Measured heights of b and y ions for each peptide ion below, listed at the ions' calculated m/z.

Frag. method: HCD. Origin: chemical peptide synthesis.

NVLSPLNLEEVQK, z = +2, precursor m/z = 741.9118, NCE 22
147.113 ... 5 y_1
214.119 ... 30 b_2
327.203 ... 28 b_3
414.235 ... 56 b_4
503.282 ... 4 y_4
535.298 ... 12 y_9++
635.356 ... 28 y_11++
859.452 ... 5 y_7
1069.589 ... 100 y_9
1156.621 ... 15 y_10
1269.705 ... 11 y_11

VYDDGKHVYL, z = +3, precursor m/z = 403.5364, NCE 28
132.102 ... 64 y_1
263.139 ... 24 b_2
295.165 ... 85 y_2
358.708 ... 13 y_6++
408.188 ... 22 b_7++
416.222 ... 4 y_7++
473.735 ... 11 y_8++
531.293 ... 30 y_4
555.267 ... 7 y_9++
659.388 ... 4 y_5
678.309 ... 7 b_6
716.409 ... 12 y_6
815.368 ... 100 b_7
831.436 ... 20 y_7
946.463 ... 29 y_8

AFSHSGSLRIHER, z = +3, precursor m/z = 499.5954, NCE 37
175.119 ... 100 y_1
219.113 ... 22 b_2
441.220 ... 8 y_3
484.275 ... 20 y_8++
527.791 ... 81 y_9++
528.783 ... 7 b_10++
554.305 ... 8 y_4
596.321 ... 22 y_10++
639.837 ... 74 y_11++
787.373 ... 15 b_8

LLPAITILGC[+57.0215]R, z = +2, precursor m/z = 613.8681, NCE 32
175.119 ... 5 y_1
227.175 ... 17 b_2
309.673 ... 1 y_5++
324.228 ... 2 b_3
335.150 ... 3 y_2
360.197 ... 1 y_6++
392.171 ... 42 y_3
395.265 ... 7 b_4
416.739 ... 2 y_7++
500.784 ... 85 y_9++
505.255 ... 54 y_4
508.349 ... 2 b_5
557.326 ... 3 y_10++
609.397 ... 6 b_6
618.339 ... 35 y_5
719.387 ... 100 y_6
722.481 ... 1 b_7
832.471 ... 59 y_7
903.508 ... 32 y_8
1000.561 ... 64 y_9
1113.645 ... 1 y_10

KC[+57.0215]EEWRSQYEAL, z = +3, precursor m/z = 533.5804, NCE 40
132.102 ... 100 y_1
203.139 ... 37 y_2
289.133 ... 12 b_2
418.175 ... 4 b_3
445.203 ... 3 b_6++
488.719 ... 7 b_7++
547.218 ... 3 b_4
552.748 ... 41 b_8++
634.280 ... 14 b_9++
698.801 ... 11 b_10++
733.297 ... 2 b_5
734.320 ... 2 b_11++
889.398 ... 3 b_6
1104.489 ... 5 b_8
1267.552 ... 2 b_9

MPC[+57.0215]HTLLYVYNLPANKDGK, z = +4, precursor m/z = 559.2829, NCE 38
147.113 ... 14 y_1
204.134 ... 19 y_2
314.123 ... 2 b_5++
319.161 ... 11 y_3
365.198 ... 16 y_7++
427.207 ... 3 b_7++
447.256 ... 14 y_4
508.738 ... 9 b_8++
526.190 ... 4 b_4
560.293 ... 3 y_10++
561.299 ... 20 y_5
627.238 ... 4 b_5
632.336 ... 20 y_6
729.389 ... 100 y_7
740.322 ... 12 b_6
842.473 ... 8 y_8
853.406 ... 17 b_7
956.516 ... 8 y_9
1016.469 ... 18 b_8
1115.538 ... 9 b_9
1119.579 ... 3 y_10

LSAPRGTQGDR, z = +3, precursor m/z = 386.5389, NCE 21
175.119 ... 2 y_1
201.123 ... 5 b_2
238.117 ... 1 y_4++
272.160 ... 1 b_3
290.146 ... 1 y_2
347.167 ... 1 y_3
395.202 ... 1 y_7++
406.225 ... 1 b_8++
443.728 ... 18 y_8++
475.226 ... 1 y_4
479.247 ... 47 y_9++
492.249 ... 1 b_10++
522.763 ... 100 y_10++
633.295 ... 1 y_6
683.383 ... 1 b_7

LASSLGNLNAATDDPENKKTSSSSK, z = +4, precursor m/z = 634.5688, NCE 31
147.113 ... 5 y_1
185.128 ... 46 b_2
234.145 ... 6 y_2
272.160 ... 8 b_3
321.177 ... 4 y_3
359.193 ... 5 b_4
398.210 ... 1 y_11+++
408.209 ... 5 y_4
472.277 ... 5 b_5
474.895 ... 2 y_13+++
483.764 ... 5 y_9++
495.241 ... 9 y_5
508.578 ... 5 y_14+++
532.257 ... 6 y_15+++
596.289 ... 12 y_6
596.812 ... 100 y_11++
631.645 ... 1 y_18+++
643.341 ... 15 b_7
654.326 ... 31 y_12++
711.839 ... 26 y_13++
724.384 ... 11 y_7
726.361 ... 7 y_21+++
755.372 ... 2 y_22+++
756.425 ... 6 b_8
762.363 ... 80 y_14++
784.382 ... 3 y_23+++
797.881 ... 72 y_15++
833.400 ... 55 y_16++
852.479 ... 7 y_8
870.468 ... 5 b_9
890.421 ... 45 y_17++
906.442 ... 1 b_18++
941.505 ... 5 b_10
946.963 ... 13 y_18++
966.521 ... 5 y_9
1003.985 ... 7 y_19++
1032.496 ... 21 y_20++
1089.038 ... 3 y_21++
1095.564 ... 2 y_10
1132.554 ... 2 y_22++
1192.617 ... 19 y_11
1307.644 ... 3 y_12
1523.718 ... 2 y_14

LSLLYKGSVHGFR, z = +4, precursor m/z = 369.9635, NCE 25
175.119 ... 3 y_1
201.123 ... 30 b_2
258.638 ... 19 y_4++
308.172 ... 1 y_5++
314.207 ... 10 b_3
350.854 ... 5 y_9+++
351.688 ... 1 y_6++
379.209 ... 28 y_3
380.198 ... 19 y_7++
388.549 ... 32 y_10+++
426.244 ... 30 y_11+++
444.246 ... 45 y_8++
455.254 ... 100 y_12+++
516.268 ... 15 y_4
525.778 ... 60 y_9++
582.320 ... 84 y_10++
615.336 ... 2 y_5
702.368 ... 5 y_6
759.390 ... 36 y_7
887.485 ... 8 y_8